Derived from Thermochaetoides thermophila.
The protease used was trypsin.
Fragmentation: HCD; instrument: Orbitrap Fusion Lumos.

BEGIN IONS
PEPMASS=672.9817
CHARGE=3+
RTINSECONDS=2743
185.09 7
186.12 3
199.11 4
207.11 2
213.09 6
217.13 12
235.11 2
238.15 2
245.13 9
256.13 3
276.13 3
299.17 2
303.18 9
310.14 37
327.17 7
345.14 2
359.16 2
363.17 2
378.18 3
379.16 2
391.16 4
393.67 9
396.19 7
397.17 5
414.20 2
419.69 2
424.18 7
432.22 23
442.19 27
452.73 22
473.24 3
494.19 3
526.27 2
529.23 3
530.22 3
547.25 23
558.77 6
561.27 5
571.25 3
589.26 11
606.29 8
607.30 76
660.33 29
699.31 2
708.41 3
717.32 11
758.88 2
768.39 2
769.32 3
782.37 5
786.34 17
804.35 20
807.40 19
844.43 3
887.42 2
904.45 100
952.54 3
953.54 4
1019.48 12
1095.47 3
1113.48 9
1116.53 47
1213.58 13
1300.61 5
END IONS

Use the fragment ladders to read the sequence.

From precursor m/z 672.9817 and charge 3+, the neutral mass comes to 2015.923 Da.

y-ion ladder, read starting at the C-terminus, from H2O plus a proton (19.018):
y 303.18: +284.16 = a gap that may be Q + R (this step gives no order)
y 432.22: +129.04 = E
y 547.25: +115.03 = D
y 660.33: +113.08 = L/I
y 807.40: +147.07 = F
y 904.45: +97.05 = P
y 1019.48: +115.03 = D
y 1116.53: +97.05 = P
y 1213.58: +97.05 = P
y 1300.61: +87.03 = S
From the final y ion to the whole peptide (MH+): 716.32 = residues not identified by this step

b ladder, starting at 1.007 for a proton, read from the N-terminus:
b2 199.11: +198.10 = a gap that may be P + T (this step gives no order)
b3 256.13: +57.02 = G
b4 327.17: +71.04 = A
b5 442.19: +115.02 = D
b6 589.26: +147.07 = F
b7 717.32: +128.06 = Q
b8 804.35: +87.03 = S
b 1113.48: +309.13 = residues not identified by this step

So far the sequence reads (198.10 Da)GADFQSPPDPFLDE(284.16 Da), with masses in place of the unread parts. Mass does not tell L from I, so L stands for either.

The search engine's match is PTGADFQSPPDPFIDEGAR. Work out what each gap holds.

Gap 198.10 -> PT (198.100)
Gap 284.16 -> GAR (284.160)
The whole peptide comes to 2015.922 Da, against 2015.923 measured.

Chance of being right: 99%
Fragment annotation: y8 904.45 | y11++ 607.30 | y10 1116.53 | int PPD 310.14 | y6 660.33 | b5 442.19 | y5 547.25 | y4 432.22 | y8++ 452.73 | b8 804.35 | y7 807.40 | b8-H2O 786.34 | y11 1213.58 | y9 1019.48 | int PF-CO 217.13 | b7 717.32 | b6 589.26 | int PF 245.13 | y3 303.18 | b11 1113.48 | int SP 185.09 | b4 327.17 | b5-H2O 424.18 | int PD 213.09 | y10++ 558.77 | int SPPD 397.17 | y12 1300.61 | a6 561.27 | b2 199.11 | int DFQ 391.16 | b11-H2O 1095.47 | int DPFI 473.24 | int FQ 276.13 | b3 256.13 | b6-H2O 571.25 | y5-NH3 530.22 | b7-H2O 699.31 | y8-NH3 887.42 | int TGAD 345.14 | int FQS 363.17 | a4 299.17